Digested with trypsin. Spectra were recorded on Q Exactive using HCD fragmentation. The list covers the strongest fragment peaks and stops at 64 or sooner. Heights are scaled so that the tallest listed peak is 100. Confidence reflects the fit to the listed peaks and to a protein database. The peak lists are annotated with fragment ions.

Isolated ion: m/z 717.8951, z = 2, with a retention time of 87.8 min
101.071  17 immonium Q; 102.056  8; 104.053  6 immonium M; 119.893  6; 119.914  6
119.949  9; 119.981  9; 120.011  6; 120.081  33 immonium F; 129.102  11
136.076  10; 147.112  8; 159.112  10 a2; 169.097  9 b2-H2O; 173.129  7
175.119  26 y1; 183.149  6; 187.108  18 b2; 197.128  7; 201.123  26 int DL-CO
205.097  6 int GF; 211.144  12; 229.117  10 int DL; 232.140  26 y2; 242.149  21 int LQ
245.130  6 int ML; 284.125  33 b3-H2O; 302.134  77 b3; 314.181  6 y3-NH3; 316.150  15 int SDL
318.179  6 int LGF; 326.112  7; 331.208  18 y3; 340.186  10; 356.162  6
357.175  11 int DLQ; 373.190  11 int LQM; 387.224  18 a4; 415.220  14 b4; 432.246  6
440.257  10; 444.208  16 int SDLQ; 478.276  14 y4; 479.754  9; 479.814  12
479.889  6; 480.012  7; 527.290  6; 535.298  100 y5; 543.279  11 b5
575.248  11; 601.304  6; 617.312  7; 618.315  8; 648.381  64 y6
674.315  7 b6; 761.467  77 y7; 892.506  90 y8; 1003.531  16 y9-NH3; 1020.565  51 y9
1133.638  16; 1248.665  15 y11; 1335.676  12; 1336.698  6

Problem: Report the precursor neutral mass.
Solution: Subtract 1.00728 from the m/z and multiply the result by 2: 1433.776 Da.

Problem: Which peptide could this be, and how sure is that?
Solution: VSDLQMLLGFVGR
ID confidence: almost certain

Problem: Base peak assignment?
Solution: The identity of the m/z 535.298 peak is y5: the last 5 residues (GFVGR), charge 1+.

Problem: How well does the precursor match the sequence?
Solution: Taking 717.8923 as the calculated m/z, the error equals +3.9 ppm.

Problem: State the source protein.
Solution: E3 SUMO-protein ligase PIAS4 (PIAS4, Q8N2W9), residues 17 to 29.